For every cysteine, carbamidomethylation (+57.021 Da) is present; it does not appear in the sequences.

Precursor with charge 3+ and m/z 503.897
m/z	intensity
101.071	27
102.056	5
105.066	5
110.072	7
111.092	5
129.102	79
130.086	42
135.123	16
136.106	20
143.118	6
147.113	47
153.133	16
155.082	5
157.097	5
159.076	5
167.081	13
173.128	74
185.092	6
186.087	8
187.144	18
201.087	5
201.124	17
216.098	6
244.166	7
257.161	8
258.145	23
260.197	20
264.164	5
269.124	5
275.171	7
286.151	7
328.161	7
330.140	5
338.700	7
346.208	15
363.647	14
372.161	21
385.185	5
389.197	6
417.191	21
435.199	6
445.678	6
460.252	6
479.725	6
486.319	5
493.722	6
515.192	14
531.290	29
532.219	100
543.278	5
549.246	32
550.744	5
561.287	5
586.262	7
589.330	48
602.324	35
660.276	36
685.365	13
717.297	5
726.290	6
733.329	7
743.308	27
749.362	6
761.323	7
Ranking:
  REMDQTM(ox)AANAQK	99%
PTMs: oxidation on M7
Chemical formula: C58H100N20O23S2
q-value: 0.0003
Precursor neutral mass: 1508.669 Da
Interpreted peaks: b(4) (532.219); y(1)-H2O (129.102); y(1) (147.113); y(1)-NH3 (130.086); b(5) (660.276); y(6) (602.324); y(5) (531.290); imm Q (101.071); b(6)-H2O (743.308); y(2)-NH3 (258.145); b(6)-H2O++ (372.161); b(3) (417.191); y(3) (346.208); b(4)-NH3 (515.192); y(7)-CH4SO (685.365); AN internal (186.087); y(2)-H2O (257.161); b(2) (286.151); AANA internal (328.161); b(6) (761.323); y(2) (275.171); a(6) (733.329); y(7) (749.362); a(3) (389.197); b(7)-H2O++ (445.678); y(4) (460.252); imm E (102.056); ANAQ internal (385.185); b(2)-NH3 (269.124)

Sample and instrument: Species: Mus musculus. Experimental condition: treatment: germ-free. Protease used: trypsin. Peptides were fragmented with HCD.